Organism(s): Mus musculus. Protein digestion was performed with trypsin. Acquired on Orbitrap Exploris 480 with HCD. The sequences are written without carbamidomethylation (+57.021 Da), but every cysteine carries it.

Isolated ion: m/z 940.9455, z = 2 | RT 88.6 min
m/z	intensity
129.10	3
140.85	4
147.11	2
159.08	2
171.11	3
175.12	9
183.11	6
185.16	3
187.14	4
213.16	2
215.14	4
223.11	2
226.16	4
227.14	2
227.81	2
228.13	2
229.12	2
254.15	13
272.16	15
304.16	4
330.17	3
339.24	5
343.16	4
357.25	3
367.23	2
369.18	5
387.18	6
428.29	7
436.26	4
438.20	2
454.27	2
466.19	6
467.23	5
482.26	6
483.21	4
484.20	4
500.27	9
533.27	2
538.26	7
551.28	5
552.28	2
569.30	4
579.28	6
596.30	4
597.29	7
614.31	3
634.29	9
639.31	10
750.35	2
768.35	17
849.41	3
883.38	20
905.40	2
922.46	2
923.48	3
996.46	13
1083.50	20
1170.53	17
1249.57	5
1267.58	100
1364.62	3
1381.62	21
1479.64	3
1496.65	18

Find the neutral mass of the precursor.
Evaluating 2 × (m/z − 1.00728) gives 1879.876 Da.

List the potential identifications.
- LGTLDNPSSLDETAYER: firm

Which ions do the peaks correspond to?
159.08 internal-GT | 171.11 b2 | 175.12 y1 | 187.14 internal-TL-CO | 215.14 internal-TL | 229.12 internal-LD | 254.15 b3-H2O | 272.16 b3 | 304.16 y2 | 330.17 internal-TLD | 343.16 internal-LDN | 367.23 b4-H2O | 387.18 internal-GTLD | 467.23 y3 | 482.26 b5-H2O | 500.27 b5 | 538.26 y4 | 596.30 b6-H2O | 597.29 b6-NH3 | 614.31 b6 | 634.29 y11^2 | 639.31 y5 | 750.35 y6-H2O | 768.35 y6 | 883.38 y7 | 996.46 y8 | 1083.50 y9 | 1170.53 y10 | 1249.57 y11-H2O | 1267.58 y11 | 1381.62 y12 | 1496.65 y13